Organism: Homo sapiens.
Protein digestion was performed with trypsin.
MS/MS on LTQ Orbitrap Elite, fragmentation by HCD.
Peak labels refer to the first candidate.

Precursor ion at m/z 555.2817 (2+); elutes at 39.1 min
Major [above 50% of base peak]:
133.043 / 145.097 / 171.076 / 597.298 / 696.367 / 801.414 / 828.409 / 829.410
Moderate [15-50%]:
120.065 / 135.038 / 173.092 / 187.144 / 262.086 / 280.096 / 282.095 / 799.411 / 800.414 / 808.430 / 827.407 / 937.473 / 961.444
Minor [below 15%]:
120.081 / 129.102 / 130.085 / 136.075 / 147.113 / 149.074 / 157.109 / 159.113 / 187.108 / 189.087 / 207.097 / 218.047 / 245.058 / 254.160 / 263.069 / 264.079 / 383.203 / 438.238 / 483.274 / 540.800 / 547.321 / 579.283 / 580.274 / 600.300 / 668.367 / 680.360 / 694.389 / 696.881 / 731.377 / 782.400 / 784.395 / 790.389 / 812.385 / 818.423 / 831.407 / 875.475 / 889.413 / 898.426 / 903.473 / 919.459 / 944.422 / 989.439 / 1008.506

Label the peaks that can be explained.
120.065 (y1); 207.097 (y2); 547.321 (y5); 694.389 (y6); 808.430 (y7); 937.473 (y8); 1008.506 (y9); 173.092 (b2); 790.389 (b7); 903.473 (b8); 189.087 (y2-H2O); 919.459 (y8-H2O); 145.097 (a2); 875.475 (a8); 120.081 (imm. F)

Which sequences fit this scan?
TAENFRALST
Reliability: 99%

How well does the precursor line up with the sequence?
Since the calculated m/z is 555.2829, the error works out to -2.2 ppm.

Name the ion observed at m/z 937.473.
It is y8 at m/z 937.473: the last 8 residues (ENFRALST), charge 1+.